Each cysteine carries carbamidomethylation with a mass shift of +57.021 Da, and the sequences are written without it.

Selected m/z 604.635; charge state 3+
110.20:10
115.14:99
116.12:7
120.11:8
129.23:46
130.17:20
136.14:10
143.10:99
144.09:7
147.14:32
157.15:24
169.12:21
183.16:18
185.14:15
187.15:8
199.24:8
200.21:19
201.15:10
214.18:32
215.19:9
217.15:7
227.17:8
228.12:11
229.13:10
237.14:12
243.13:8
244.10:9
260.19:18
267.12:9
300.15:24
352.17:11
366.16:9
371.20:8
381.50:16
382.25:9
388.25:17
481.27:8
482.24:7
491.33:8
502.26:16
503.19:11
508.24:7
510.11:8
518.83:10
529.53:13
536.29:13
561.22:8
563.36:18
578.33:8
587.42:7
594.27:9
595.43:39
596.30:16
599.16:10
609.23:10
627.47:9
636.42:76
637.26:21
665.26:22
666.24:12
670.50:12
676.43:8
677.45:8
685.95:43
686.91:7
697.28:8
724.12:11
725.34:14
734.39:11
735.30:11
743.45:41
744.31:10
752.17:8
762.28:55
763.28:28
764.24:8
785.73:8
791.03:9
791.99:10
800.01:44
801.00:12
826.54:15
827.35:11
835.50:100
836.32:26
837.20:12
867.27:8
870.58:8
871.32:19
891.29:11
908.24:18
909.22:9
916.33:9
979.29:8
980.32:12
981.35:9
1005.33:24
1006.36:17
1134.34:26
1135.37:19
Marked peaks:
m/z 115.14: a2
m/z 136.14: Imm-Y
m/z 143.10: b2
m/z 147.14: y1
m/z 214.18: b3
m/z 243.13: y2-NH3
m/z 260.19: y2
m/z 388.25: y4
m/z 502.26: y5
m/z 636.42: y11++
m/z 665.26: y6
m/z 666.24: y6 iso1
m/z 685.95: y12++
m/z 743.45: y13++
m/z 762.28: y7
m/z 763.28: y7 iso1
m/z 800.01: y14++
m/z 835.50: y15++
m/z 891.29: y8
m/z 1005.33: y9
m/z 1006.36: y9 iso1
m/z 1134.34: y10
m/z 1135.37: y10 iso1
Best candidate: AAALDVHENEPYNGALK
Est. probability: 99%
Next best: -
PTMs: none | Molecular formula: C79H122N22O27 | Monoisotopic mass: 1810.8850 Da | Intensity explained: 48%

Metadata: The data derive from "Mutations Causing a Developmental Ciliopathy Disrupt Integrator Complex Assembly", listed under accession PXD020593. The study's record names Drosophila melanogaster and Homo sapiens. Experimental condition: strain: S2. Digestion: trypsin. Spectra were acquired on Orbitrap Fusion. Fragment masses are of low resolution, good to about 0.5 m/z.